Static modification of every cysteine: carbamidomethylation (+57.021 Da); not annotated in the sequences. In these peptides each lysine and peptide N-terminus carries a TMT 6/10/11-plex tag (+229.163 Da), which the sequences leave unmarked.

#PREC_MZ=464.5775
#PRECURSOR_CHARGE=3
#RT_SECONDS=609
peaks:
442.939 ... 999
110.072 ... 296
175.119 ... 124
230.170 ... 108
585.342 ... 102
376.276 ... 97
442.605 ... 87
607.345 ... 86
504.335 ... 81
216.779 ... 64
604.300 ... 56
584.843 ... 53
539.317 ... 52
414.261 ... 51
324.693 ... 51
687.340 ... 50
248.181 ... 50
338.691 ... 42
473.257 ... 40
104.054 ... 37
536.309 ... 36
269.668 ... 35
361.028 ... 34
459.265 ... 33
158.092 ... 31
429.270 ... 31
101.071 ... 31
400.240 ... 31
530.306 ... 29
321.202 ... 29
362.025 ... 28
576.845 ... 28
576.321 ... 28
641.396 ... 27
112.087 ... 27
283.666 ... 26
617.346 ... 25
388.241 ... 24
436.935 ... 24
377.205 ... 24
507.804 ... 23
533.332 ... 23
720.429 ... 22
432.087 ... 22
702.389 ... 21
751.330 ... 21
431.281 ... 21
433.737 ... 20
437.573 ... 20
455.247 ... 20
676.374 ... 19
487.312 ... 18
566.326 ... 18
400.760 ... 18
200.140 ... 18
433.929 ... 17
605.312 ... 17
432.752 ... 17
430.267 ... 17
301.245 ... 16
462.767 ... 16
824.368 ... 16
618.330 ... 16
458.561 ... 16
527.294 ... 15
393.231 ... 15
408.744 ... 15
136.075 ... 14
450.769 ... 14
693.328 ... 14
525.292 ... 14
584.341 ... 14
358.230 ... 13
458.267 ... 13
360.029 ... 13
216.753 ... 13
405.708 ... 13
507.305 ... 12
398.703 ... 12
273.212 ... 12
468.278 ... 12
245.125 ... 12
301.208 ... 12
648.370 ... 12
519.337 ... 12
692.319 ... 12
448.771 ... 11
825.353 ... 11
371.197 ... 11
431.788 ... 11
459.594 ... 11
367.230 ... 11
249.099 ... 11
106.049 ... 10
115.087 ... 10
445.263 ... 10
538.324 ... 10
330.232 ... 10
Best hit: ENMM(ox)HQK
Probability: 95%
Chemical formula: C52[13C]8H100N14[15N]2O17S2; Calculated mass: 1390.7103 Da; Error: +0.3 ppm; Bonds covered: 5 of 6; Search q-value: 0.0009; Neutral mass: 1390.711 Da
Annotated peaks: imm(Q) 101.071, imm(M) 104.054, imm(H) 110.072, cleaved tag 230.170, y3 2+ 321.202, y1 376.276, a2 445.263, b2-H2O 455.247, b2 473.257, y2-NH3 487.312, y2 504.335, b3 604.300, y3 641.396, b4-CH4SO 687.340, b4 751.330

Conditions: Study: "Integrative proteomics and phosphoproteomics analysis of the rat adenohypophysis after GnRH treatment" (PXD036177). Taxonomy: Rattus norvegicus. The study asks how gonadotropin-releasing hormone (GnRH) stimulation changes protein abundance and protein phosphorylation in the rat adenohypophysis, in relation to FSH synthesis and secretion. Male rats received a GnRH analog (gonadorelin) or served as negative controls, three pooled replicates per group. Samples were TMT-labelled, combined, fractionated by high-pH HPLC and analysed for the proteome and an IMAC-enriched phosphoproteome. Sample details: material: adenohypophysis; multiplexed conditions: negative control and GnRH (gonadorelin) treated. Protease for the digest: trypsin. MS/MS on Q Exactive HF, fragmentation by HCD.